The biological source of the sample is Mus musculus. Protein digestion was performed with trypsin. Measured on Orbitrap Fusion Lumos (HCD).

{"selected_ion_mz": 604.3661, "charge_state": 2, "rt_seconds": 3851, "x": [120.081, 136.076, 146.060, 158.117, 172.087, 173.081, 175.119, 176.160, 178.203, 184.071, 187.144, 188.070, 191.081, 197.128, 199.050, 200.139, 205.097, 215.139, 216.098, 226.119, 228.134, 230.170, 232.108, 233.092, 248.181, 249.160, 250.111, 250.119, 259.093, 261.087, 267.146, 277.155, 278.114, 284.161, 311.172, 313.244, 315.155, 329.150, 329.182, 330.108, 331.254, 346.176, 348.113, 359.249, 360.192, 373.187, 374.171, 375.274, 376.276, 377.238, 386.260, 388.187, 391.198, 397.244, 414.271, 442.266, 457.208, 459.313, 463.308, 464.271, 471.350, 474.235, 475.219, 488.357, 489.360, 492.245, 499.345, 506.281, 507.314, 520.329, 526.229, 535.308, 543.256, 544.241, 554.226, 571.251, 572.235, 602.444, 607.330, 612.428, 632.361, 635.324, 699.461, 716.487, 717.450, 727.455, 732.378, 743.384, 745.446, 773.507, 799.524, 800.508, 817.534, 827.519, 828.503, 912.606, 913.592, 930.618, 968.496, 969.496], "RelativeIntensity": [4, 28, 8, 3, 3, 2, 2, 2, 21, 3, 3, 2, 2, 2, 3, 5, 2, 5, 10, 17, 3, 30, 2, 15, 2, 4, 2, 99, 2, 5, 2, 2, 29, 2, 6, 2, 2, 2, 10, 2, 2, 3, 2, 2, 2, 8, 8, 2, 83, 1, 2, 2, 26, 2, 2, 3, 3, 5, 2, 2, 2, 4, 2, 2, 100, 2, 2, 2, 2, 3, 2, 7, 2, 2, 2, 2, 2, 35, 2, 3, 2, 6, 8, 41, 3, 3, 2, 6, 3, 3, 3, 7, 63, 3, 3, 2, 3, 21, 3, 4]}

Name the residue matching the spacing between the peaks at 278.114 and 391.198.
Subtraction gives 113.084, which matches the residue mass of leucine or isoleucine (L/I) (113.084).

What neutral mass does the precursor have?
Result 1206.718 Da; calc: (m/z − 1.00728) × 2.

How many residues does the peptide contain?
Residue count: 8.

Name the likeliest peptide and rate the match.
1. NYLTNLLK[+229.1629], probability 0.99

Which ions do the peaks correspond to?
y1 +K[+229.1629] (376.28), y2 +L (489.36), y3 +L (602.44), y4 +N (716.49), y5 +T (817.53), y6 +L (930.62), b2 +NY (278.11), b3 +L (391.20), b4 +T (492.25), y1-NH3 (359.25), y2-H2O (471.35), y4-NH3 (699.46), y5-H2O (799.52), y5-NH3 (800.51), y6-H2O (912.61), y6-NH3 (913.59), b2-NH3 (261.09), b3-H2O (373.19), b3-NH3 (374.17), b4-H2O (474.24), b4-NH3 (475.22), a2 (250.12), int LT-CO (187.14), int LT-H2O (197.13), int NL-CO (200.14), int LT (215.14), int TN (216.10), int NL (228.13), int YL-CO (249.16), int YL (277.16), int LTN-H2O (311.17), int LTN (329.18), int LTNL (442.27), immonium Y (136.08), tag ion (230.17)

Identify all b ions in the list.
b2, b3 and b4.